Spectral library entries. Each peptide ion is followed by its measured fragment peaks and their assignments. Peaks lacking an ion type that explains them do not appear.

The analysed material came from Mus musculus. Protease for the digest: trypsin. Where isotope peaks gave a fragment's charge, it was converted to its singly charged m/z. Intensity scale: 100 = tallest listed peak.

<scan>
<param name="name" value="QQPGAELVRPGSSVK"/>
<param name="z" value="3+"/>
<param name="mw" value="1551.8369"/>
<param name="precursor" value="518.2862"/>
<MZ>101.071 129.102 130.086 147.113 226.118 239.114 240.096 257.123 482.242 574.322 645.337 829.482 942.557 1071.608 1142.649 1199.674 1278.708 1296.723</MZ>
<I>7 28 12 18 4 13 14 6 9 5 7 5 4 4 5 19 4 100</I>
<annotation>"a1" "y1-H2O" "y1-NH3" "y1" "internal PGA" "b2-H2O" "b2-NH3" "b2" "b5" "y6" "b13-H2O++" "y8" "y9" "y10" "y11" "y12" "y13-H2O" "y13"</annotation>
</scan>
Assignment confidence: very high

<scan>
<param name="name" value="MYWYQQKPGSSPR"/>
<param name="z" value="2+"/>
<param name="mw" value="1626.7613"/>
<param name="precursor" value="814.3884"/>
<MZ>101.071 104.053 136.075 159.091 175.118 255.144 257.123 257.160 267.115 272.171 292.128 295.110 322.153 350.148 359.203 446.234 478.207 481.188 483.758 503.259 513.212 583.285 600.308 606.264 616.256 644.249 728.404 772.309 839.439 856.462 900.367 967.496 984.519 1130.554 1147.582 1316.634 1333.660 1496.725 1627.766</MZ>
<I>3 2 6 47 4 2 3 3 25 6 6 21 11 12 4 2 6 30 3 4 2 4 100 3 4 7 30 4 6 31 3 14 35 7 49 8 44 12 59</I>
<annotation>"Imm-Q" "Imm-M" "Imm-Y" "Imm-W" "y1" "y2-NH3" "internal QQ" "internal QK" "a2" "y2" "internal YQ" "b2" "internal YW-CO" "internal YW" "y3" "y4" "internal WYQ" "b3" "y9-H2O++" "y5" "internal YWY" "y6-NH3" "y6" "internal WYQQ" "a4" "b4" "y7" "b5" "y8-NH3" "y8" "b6" "y9-NH3" "y9" "y10-NH3" "y10" "y11-NH3" "y11" "y12" "parent"</annotation>
</scan>
Assignment confidence: very high

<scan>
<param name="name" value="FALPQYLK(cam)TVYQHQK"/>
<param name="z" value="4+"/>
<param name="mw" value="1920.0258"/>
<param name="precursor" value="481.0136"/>
<MZ>101.071 110.072 120.081 129.102 130.086 136.076 147.113 191.118 198.123 219.113 226.119 257.160 258.144 266.125 275.172 389.183 412.230 462.268 540.290 601.332 674.355 703.352 802.425 903.469 1088.586 1364.735 1475.769 1492.791 1572.822 1589.846</MZ>
<I>4 11 100 14 8 16 13 26 4 20 13 5 5 4 4 6 9 6 5 4 5 16 6 10 12 19 19 7 8 55</I>
<annotation>"Imm-Q" "Imm-H" "Imm-F" "y1-H2O" "y1-NH3" "Imm-Y" "y1" "a2" "internal PQ-CO" "b2" "internal PQ" "y2-H2O" "y2-NH3" "internal QH" "y2" "internal PQY" "y3" "internal YLK(cam)" "y4" "y9++" "y10-NH3++" "y5" "y6" "y7" "y8" "y10" "y11-NH3" "y11" "y12-NH3" "y12"</annotation>
</scan>
Assignment confidence: high

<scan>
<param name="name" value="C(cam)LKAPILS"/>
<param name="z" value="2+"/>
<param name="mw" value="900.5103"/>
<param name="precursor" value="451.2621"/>
<MZ>106.050 201.123 219.133 246.128 274.123 282.181 402.218 410.276 455.243 473.253 570.307 655.396 666.363 683.391</MZ>
<I>34 44 26 28 19 11 10 22 9 54 83 45 10 100</I>
<annotation>"y1" "y2-H2O" "y2" "a2" "b2" "internal API" "b3" "internal LKAP" "b4-H2O" "b4" "b5" "a6" "b6-NH3" "b6"</annotation>
</scan>
Assignment confidence: very high

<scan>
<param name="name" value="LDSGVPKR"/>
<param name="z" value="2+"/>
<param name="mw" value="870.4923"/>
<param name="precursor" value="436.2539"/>
<MZ>112.087 129.102 145.061 157.097 158.092 175.119 201.123 226.120 226.155 229.118 242.077 244.130 260.088 355.161 373.173 383.241 400.268 427.248 499.335 556.357 625.376 626.358 643.388 740.400 758.416</MZ>
<I>5 24 2 2 4 39 27 2 5 20 2 3 2 4 2 8 58 3 5 19 4 2 100 10 67</I>
<annotation>"Imm-R-NH3" "internal GV-CO" "internal SG" "internal GV" "y1-NH3" "y1" "a2" "internal SGV-H2O" "internal PK" "b2" "internal DSG-H2O" "internal SGV" "internal DSG" "b4-H2O" "b4" "y3-NH3" "y3" "parent-H2O++" "y4" "y5" "y6-H2O" "y6-NH3" "y6" "y7-H2O" "y7"</annotation>
</scan>
Assignment confidence: very high

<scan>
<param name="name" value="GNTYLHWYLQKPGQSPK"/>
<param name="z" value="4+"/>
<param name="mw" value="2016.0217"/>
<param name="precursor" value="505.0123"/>
<MZ>101.071 110.072 129.102 130.087 136.076 147.113 155.045 159.092 172.072 221.129 244.166 331.198 370.174 437.231 516.281 600.293 613.331 741.426 852.462 1145.634 1313.710 1331.714 1468.774 1581.861</MZ>
<I>9 28 100 17 56 28 10 14 11 11 10 6 8 7 10 10 98 10 7 10 28 18 25 8</I>
<annotation>"Imm-Q" "Imm-H" "y1-H2O" "y1-NH3" "Imm-Y" "y1" "b2-NH3" "Imm-W" "b2" "y4-H2O++" "y2" "y3" "internal PGQS" "internal LHW" "y5" "internal YLHW" "y6" "y7" "y8-NH3" "y10" "y11-H2O" "y11" "y12" "y13"</annotation>
</scan>
Assignment confidence: very high